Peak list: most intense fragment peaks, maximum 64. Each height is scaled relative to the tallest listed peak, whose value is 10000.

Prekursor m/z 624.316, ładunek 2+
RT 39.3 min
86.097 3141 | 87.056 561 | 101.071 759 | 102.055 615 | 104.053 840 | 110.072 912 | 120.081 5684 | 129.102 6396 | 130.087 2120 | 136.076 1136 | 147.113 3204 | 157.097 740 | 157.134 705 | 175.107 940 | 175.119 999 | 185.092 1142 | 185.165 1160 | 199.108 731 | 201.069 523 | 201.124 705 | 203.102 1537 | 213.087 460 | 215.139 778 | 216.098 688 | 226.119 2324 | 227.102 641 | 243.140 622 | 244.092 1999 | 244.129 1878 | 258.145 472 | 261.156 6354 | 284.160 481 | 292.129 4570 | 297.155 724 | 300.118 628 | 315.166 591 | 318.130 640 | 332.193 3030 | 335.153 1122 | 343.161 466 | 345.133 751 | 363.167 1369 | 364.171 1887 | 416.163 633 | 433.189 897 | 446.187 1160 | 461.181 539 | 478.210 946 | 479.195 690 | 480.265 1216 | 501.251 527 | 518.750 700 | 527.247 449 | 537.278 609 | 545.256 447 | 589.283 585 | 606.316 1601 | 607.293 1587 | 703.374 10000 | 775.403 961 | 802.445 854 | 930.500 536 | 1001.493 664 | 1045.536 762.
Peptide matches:
#1 TTDQVPASVSSR	very strong
PTMs: none
Molecular formula: C50H86N16O21
Calculated monoisotopic mass: 1246.6153 Da
Explained intensity: 25%
Bonds covered: 6 of 11
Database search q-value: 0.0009
Protein match: Integrase zinc-binding domain-containing protein (CELE_K04G7.1, Q21234)
Organism: Caenorhabditis elegans
Precursor neutral mass: 1246.617 Da
Peak labels:
86.097 3141 [unknown] | 87.056 561 [unknown] | 101.071 759 [imm(Q)] | 102.055 615 [unknown] | 104.053 840 [unknown] | 110.072 912 [unknown] | 120.081 5684 [unknown] | 129.102 6396 [unknown] | 130.087 2120 [unknown] | 136.076 1136 [unknown] | 147.113 3204 [unknown] | 157.097 740 [unknown] | 157.134 705 [unknown] | 175.107 940 [a2] | 175.119 999 [y1] | 185.092 1142 [b2-H2O] | 185.165 1160 [unknown] | 199.108 731 [unknown] | 201.069 523 [unknown] | 201.124 705 [unknown] | 203.102 1537 [b2] | 213.087 460 [unknown] | 215.139 778 [unknown] | 216.098 688 [unknown] | 226.119 2324 [unknown] | 227.102 641 [unknown] | 243.140 622 [unknown] | 244.092 1999 [unknown] | 244.129 1878 [unknown] | 258.145 472 [int ASV] | 261.156 6354 [unknown] | 284.160 481 [unknown] | 292.129 4570 [unknown] | 297.155 724 [unknown] | 300.118 628 [b3-H2O] | 315.166 591 [unknown] | 318.130 640 [b3] | 332.193 3030 [unknown] | 335.153 1122 [unknown] | 343.161 466 [int DQV] | 345.133 751 [unknown] | 363.167 1369 [unknown] | 364.171 1887 [unknown] | 416.163 633 [unknown] | 433.189 897 [unknown] | 446.187 1160 [b4] | 461.181 539 [unknown] | 478.210 946 [unknown] | 479.195 690 [unknown] | 480.265 1216 [unknown] | 501.251 527 [unknown] | 518.750 700 [unknown] | 527.247 449 [b5-H2O] | 537.278 609 [unknown] | 545.256 447 [b5] | 589.283 585 [unknown] | 606.316 1601 [y6] | 607.293 1587 [unknown] | 703.374 10000 [y7] | 775.403 961 [unknown] | 802.445 854 [y8] | 930.500 536 [y9] | 1001.493 664 [unknown] | 1045.536 762 [y10].

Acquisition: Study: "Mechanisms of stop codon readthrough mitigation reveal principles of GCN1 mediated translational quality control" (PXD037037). Species in the dataset: Caenorhabditis elegans and Homo sapiens. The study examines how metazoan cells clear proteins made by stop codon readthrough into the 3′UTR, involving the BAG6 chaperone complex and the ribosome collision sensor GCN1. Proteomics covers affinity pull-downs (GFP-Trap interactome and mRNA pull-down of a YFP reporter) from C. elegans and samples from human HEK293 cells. Proteins were proteolysed with trypsin. Mass spectrometer Q Exactive HF, fragmentation HCD.